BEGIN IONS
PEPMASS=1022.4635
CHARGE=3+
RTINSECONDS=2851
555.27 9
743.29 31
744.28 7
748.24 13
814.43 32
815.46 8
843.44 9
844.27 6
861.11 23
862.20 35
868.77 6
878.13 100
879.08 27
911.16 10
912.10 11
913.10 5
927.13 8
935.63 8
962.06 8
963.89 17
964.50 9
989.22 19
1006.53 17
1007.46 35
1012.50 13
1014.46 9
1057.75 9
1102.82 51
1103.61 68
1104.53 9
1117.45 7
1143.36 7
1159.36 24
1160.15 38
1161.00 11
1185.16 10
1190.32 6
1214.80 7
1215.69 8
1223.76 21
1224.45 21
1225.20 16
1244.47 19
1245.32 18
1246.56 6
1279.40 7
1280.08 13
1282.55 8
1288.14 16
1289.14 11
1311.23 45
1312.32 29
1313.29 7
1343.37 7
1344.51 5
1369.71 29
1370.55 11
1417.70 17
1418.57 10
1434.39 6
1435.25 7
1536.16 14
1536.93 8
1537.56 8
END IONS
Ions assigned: 555.27: y5, 743.29: y7, 744.28: y7+i, 748.24: b6, 814.43: y8, 815.46: y8+i, 861.11: b7, 862.20: b14^2, 868.77: y16-H2O^2, 878.13: y16^2, 911.16: b15^2, 935.63: y17^2, 962.06: b16^2, 963.89: y18^2, 1012.50: y19-H2O^2, 1014.46: y10, 1102.82: y20^2, 1117.45: b19-H2O^2, 1143.36: y11, 1159.36: y21^2, 1190.32: b21^2, 1223.76: y22^2, 1244.47: y12, 1245.32: y12+i, 1282.55: b23-H2O^2, 1288.14: y23^2, 1311.23: b11, 1312.32: b11+i, 1343.37: y13, 1344.51: y13+i, 1369.71: y24^2, 1417.70: b25^2
Suggested sequence: TPEYQELYS(+27.99)GDPQWVTESIAGMAHDGR (80%)
Neutral mass: 3064.369 Da

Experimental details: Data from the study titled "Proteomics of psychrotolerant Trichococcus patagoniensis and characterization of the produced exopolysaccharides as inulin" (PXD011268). The specimen is from Trichococcus patagoniensis. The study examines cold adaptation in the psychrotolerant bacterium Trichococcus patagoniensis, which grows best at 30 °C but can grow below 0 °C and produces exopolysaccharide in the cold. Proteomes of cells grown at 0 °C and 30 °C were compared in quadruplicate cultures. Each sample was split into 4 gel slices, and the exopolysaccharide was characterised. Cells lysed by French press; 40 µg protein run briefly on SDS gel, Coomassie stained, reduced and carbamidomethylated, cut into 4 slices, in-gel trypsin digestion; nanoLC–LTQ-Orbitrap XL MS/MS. Sample conditions: strain: DSM 18806T; material: cells; treatment: growth at 30 °C; extract: French press lysate, in-gel tryptic digest; fraction: gel slice a. The digest was prepared with trypsin. Fragmentation used: CID. MS2 resolution: low (0.5 m/z tolerance).